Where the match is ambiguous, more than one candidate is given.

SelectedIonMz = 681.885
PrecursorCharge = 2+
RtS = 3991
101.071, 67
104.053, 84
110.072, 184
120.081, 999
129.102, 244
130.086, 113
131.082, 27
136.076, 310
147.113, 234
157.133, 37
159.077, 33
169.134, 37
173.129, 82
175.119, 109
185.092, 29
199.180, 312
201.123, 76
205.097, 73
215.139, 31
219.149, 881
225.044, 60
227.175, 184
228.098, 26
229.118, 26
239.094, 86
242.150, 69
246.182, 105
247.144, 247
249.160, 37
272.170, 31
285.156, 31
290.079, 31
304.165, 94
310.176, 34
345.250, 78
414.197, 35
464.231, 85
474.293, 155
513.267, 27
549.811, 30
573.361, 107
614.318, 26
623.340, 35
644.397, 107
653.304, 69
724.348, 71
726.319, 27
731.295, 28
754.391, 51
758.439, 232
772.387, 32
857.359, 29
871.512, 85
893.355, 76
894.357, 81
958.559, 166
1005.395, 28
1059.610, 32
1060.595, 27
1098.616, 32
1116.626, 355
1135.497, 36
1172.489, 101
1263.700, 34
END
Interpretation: VFGTSLNAVEVVK (99%)
PTMs: none
Elemental formula: C62H103N15O19
Calculated monoisotopic mass: 1361.7555 Da
Explained intensity: 64%
Bond coverage: 11 of 12
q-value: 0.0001
From protein: Uncharacterized protein (DPMN_178305, A0A9D4IIJ7)
Residues: 49-61
Protein's organism: Dreissena polymorpha
Order not fixed by the main ion series: S5-L6
Identified fragments:
  147.113 y1
  246.182 y2
  345.250 y3
  474.293 y4
  573.361 y5
  644.397 y6
  758.439 y7
  958.559 y9
  1059.610 y10
  1116.626 y11
  1263.700 y12
  247.144 b2
  304.165 b3
  129.102 y1-H2O
  130.086 y1-NH3
  1098.616 y11-H2O
  549.811 y11-H2O++
  623.340 y12-H2O++
  219.149 a2
  131.082 GT-CO internal
  159.077 GT internal
  173.129 SL-CO internal
  201.123 SL internal
  205.097 FG internal
  229.118 VE internal
  285.156 NAV internal
  414.197 NAVE internal
  120.081 Imm-F
Another precursor seems to contribute: HM[Oxidation]ASPLAM[Oxidation]PSMMFDSMAR (3+), giving y1 175.119, y4 464.231, b6 653.304, b7 724.348, y6 726.319, y7 857.359, y10 1172.489

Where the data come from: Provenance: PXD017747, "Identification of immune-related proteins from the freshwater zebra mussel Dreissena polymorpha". organism=Dreissena polymorpha. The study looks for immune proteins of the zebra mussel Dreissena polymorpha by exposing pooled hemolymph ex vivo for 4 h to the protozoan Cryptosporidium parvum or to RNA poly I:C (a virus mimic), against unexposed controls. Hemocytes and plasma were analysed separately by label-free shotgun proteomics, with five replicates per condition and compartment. Digested with trypsin. MS instrument: Q Exactive HF.